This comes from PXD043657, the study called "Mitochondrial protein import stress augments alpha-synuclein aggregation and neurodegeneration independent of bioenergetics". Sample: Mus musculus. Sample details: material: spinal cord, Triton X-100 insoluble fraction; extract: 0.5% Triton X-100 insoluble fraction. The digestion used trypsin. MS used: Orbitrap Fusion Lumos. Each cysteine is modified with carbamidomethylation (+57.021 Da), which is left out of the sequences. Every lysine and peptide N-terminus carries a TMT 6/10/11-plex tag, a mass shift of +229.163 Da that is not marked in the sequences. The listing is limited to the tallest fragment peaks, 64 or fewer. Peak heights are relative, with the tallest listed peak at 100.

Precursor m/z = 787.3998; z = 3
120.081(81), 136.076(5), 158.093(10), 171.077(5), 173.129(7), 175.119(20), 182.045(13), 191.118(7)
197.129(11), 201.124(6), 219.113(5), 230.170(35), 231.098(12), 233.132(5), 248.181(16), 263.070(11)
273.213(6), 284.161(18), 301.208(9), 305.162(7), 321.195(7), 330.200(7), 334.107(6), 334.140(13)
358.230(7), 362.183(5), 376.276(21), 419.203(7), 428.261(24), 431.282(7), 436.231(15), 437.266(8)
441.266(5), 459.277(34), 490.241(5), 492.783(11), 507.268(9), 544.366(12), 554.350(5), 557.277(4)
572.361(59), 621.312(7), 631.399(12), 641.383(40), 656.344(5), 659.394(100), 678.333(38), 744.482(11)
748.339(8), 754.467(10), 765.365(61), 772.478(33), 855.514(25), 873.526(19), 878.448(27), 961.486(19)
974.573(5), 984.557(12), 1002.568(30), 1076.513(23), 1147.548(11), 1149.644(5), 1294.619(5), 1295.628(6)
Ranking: {"AGTLSITEFADM(ox)LSGNAGGFR": "almost certain, 99%"}
Elemental formula: C99[13C]4H163N26[15N]O34S
Calculated mass: 2359.1681 Da
From protein: Plectin (Plec, Q9QXS1)
Precursor neutral mass: 2359.178 Da
Interpreted peaks: 175.119 (y1) | 436.231 (y4) | 507.268 (y5) | 621.312 (y6) | 678.333 (y7) | 765.365 (y8) | 878.448 (y9) | 301.208 (b1) | 358.230 (b2) | 459.277 (b3) | 572.361 (b4) | 659.394 (b5) | 772.478 (b6) | 873.526 (b7) | 1002.568 (b8) | 1149.644 (b9) | 158.093 (y1-NH3) | 305.162 (y2-NH3) | 362.183 (y3-NH3) | 419.203 (y4-NH3) | 490.241 (y5-NH3) | 748.339 (y8-NH3) | 961.486 (y10-CH4SO) | 1076.513 (y11-CH4SO) | 1147.548 (y12-CH4SO) | 1294.619 (y13-CH4SO) | 441.266 (b3-H2O) | 554.350 (b4-H2O) | 641.383 (b5-H2O) | 754.467 (b6-H2O) | 855.514 (b7-H2O) | 984.557 (b8-H2O) | 273.213 (a1) | 431.282 (a3) | 544.366 (a4) | 631.399 (a5) | 744.482 (a6) | 974.573 (a8) | 173.129 (internal LS-CO) | 191.118 (internal FA-CO) | 201.124 (internal LS) | 219.113 (internal FA) | 231.098 (internal TE) | 263.070 (internal DM(ox)) | 334.107 (internal ADM(ox)) | 334.140 (internal FAD) | 120.081 (immonium F) | 230.170 (whole tag) | 1295.628 (y13-CH4SO M+1)